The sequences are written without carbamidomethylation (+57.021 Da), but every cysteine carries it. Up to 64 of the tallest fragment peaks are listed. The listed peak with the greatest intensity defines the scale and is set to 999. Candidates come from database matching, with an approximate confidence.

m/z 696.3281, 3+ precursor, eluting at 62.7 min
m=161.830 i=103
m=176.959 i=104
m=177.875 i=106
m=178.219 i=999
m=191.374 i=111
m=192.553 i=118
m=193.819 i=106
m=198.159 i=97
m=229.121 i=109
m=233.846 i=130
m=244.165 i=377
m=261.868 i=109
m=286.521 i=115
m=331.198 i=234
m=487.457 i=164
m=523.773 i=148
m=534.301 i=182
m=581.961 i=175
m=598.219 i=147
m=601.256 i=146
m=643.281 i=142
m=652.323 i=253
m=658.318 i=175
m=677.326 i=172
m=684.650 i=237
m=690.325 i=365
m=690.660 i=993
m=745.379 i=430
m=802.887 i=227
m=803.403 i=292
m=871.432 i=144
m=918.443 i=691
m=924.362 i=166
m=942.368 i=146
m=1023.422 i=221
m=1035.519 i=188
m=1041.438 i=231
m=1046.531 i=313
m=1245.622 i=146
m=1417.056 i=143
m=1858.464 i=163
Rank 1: GGSGSHN[Deamidated]WGTVKDELTESPK 90%
Formula: C88H135N25O34
Precursor error: +1.0 ppm
Cleavages seen: 9 of 19
Protein match: SERPINE1 mRNA-binding protein 1 (SERBP1, Q8NC51)
Location: 217-236
Taxon: Homo sapiens
Neutral mass: 2085.962 Da
Order taken from the database: G1-S5, W8-T10, E14-E17, P19-K20
Peak identities:
m=161.830 i=103 "unknown"
m=176.959 i=104 "unknown"
m=177.875 i=106 "unknown"
m=178.219 i=999 "unknown"
m=191.374 i=111 "unknown"
m=192.553 i=118 "unknown"
m=193.819 i=106 "unknown"
m=198.159 i=97 "unknown"
m=229.121 i=109 "unknown"
m=233.846 i=130 "unknown"
m=244.165 i=377 "y2"
m=261.868 i=109 "unknown"
m=286.521 i=115 "unknown"
m=331.198 i=234 "y3"
m=487.457 i=164 "unknown"
m=523.773 i=148 "y9^2"
m=534.301 i=182 "unknown"
m=581.961 i=175 "unknown"
m=598.219 i=147 "b7"
m=601.256 i=146 "unknown"
m=643.281 i=142 "unknown"
m=652.323 i=253 "unknown"
m=658.318 i=175 "unknown"
m=677.326 i=172 "unknown"
m=684.650 i=237 "unknown"
m=690.325 i=365 "precursor-H2O^3"
m=690.660 i=993 "precursor-NH3^3"
m=745.379 i=430 "y13^2"
m=802.887 i=227 "y14^2"
m=803.403 i=292 "y7"
m=871.432 i=144 "y15^2"
m=918.443 i=691 "y8"
m=924.362 i=166 "b10-H2O"
m=942.368 i=146 "b10"
m=1023.422 i=221 "b11-H2O"
m=1035.519 i=188 "unknown"
m=1041.438 i=231 "b11"
m=1046.531 i=313 "y9"
m=1245.622 i=146 "unknown"
m=1417.056 i=143 "unknown"
m=1858.464 i=163 "unknown"

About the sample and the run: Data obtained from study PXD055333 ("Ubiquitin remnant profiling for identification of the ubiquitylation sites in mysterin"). The biological material was derived from Homo sapiens. Digestion protease: trypsin. Instrument used: Orbitrap Fusion Lumos. Fragmentation used: HCD.